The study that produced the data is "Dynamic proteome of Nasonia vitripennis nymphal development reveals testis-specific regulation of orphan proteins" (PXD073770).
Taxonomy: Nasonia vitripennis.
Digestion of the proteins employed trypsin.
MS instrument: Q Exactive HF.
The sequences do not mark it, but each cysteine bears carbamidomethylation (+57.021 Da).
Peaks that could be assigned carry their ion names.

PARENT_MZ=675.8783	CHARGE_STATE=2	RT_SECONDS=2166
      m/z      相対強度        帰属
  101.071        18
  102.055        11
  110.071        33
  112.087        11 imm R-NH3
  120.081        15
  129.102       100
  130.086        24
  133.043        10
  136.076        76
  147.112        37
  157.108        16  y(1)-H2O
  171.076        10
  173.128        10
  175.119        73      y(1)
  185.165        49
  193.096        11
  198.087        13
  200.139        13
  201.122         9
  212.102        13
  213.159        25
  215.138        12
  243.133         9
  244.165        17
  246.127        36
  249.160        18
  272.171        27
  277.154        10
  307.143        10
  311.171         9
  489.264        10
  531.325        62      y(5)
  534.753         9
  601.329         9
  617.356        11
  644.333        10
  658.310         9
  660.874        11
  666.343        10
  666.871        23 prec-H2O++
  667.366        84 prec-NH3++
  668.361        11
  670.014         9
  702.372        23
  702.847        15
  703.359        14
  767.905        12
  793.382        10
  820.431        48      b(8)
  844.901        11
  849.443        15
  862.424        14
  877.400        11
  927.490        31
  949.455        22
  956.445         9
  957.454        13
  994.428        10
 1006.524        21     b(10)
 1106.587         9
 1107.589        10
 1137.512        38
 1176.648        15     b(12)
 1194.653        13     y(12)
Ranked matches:
- RGPSPLPDSVVAR (0.90)
Modifications: none
Molecular formula: C58H99N19O18
Calculated monoisotopic mass: 1349.7415 Da
Source protein: Sulfatase N-terminal domain-containing protein (A0A7M6UCQ7)
Position in protein: 249-261
Taxon: Nasonia vitripennis
Observed mass: 1349.742 Da
Order taken from the database: G2-D8, S9-V10, V11-A12